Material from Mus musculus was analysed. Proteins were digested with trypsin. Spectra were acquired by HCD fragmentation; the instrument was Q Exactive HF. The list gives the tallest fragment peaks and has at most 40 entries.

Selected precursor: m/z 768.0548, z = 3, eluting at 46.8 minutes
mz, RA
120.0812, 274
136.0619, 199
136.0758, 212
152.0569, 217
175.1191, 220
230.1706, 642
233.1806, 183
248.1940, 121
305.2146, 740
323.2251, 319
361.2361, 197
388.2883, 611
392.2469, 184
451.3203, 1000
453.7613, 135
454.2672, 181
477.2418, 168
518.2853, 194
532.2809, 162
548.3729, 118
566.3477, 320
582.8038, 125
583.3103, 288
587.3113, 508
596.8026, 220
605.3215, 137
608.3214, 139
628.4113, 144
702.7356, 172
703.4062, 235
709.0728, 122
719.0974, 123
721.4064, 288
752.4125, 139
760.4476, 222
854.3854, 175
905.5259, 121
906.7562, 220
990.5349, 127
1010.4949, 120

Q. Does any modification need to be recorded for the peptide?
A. Yes, this peptide carries a TMTpro tag on the N-terminus, phosphorylation on S3, phosphorylation on S4, a TMTpro tag on K6 and a TMTpro tag on K11.

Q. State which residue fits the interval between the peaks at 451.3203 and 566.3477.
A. They sit 115.0274 apart, and that matches aspartate (D) (residue mass 115.0269).

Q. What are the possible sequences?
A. [+304.2071]-SGS[+79.9663]S[+79.9663]PK[+304.2071]WTHDK[+304.2071]
How sure: strong, 95%
Lower-ranked matches: -

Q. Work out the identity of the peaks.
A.
ion	m/z
intact tag	305.2146
b1	392.2469
y1	451.3203
b3-H3PO4	518.2853
y2	566.3477
y3	703.4062
y7++	760.4476
y5	990.5349

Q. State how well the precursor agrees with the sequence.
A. By calculation the m/z is 768.0532, which means an error of +2.1 ppm.